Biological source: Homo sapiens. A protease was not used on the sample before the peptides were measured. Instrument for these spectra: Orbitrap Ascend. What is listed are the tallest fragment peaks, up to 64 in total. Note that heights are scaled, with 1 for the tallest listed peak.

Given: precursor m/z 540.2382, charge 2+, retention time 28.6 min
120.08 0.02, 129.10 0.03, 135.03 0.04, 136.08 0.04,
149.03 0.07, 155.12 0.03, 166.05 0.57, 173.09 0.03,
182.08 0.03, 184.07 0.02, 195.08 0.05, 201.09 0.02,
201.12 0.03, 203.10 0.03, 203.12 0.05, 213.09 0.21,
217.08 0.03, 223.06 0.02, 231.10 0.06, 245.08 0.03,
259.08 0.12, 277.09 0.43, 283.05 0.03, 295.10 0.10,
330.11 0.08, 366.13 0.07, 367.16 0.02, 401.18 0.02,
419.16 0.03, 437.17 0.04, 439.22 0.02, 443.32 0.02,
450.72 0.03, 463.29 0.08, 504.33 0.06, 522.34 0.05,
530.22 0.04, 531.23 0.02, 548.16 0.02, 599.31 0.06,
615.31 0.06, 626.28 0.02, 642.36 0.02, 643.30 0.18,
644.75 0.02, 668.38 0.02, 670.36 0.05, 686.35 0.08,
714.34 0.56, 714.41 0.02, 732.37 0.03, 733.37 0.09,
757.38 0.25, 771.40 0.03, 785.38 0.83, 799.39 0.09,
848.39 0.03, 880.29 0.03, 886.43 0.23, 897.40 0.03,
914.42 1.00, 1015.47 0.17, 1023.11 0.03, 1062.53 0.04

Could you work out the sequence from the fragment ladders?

Precursor neutral mass is 1078.462 Da (m/z 540.2382, charge state 2+).

For the y series, read from the C-terminus and start from water plus a proton (19.018):
y1 166.05: +147.03 = M(+15.99)
y2 295.10: +129.05 = E
y3 366.13: +71.03 = A
y4 437.17: +71.04 = A
Taking the last y ion from MH+ leaves 642.30 = an unassigned stretch

Series: b; read from: N-terminus; start: a proton (1.007):
b2 245.08: +244.07 = a gap (could be D + E, or M(+15.99) + P, in either order)
b3 401.18: +156.10 = R
b4 530.22: +129.04 = E
b5 643.30: +113.08 = L/I
b6 714.34: +71.04 = A
b7 785.38: +71.04 = A
b8 914.42: +129.04 = E
The whole peptide (MH+ - H2O) lies 147.04 above the last b ion, matching M(+15.99)

Reading, N- to C-terminus: [244.07 Da]RELAAEM[Oxidation] (unresolved stretches are given as masses). L is written for L/I.

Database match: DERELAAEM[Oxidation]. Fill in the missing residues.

The gap of 244.07 is DE, calculated 244.070.
The peptide's calculated mass is 1078.460 Da.

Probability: 99%
Fragment assignments: 166.05 -> y1, 173.09 -> int. AE-28, 201.09 -> int. AE, 217.08 -> a2, 231.10 -> y2-64, 245.08 -> b2, 277.09 -> y2-18, 295.10 -> y2, 366.13 -> y3, 401.18 -> b3, 419.16 -> y4-18, 437.17 -> y4, 530.22 -> b4, 531.23 -> p-18^2, 615.31 -> a5, 626.28 -> b5-17, 643.30 -> b5, 686.35 -> a6, 714.34 -> b6, 757.38 -> a7, 771.40 -> y7-64, 785.38 -> b7, 886.43 -> a8, 897.40 -> b8-17, 914.42 -> b8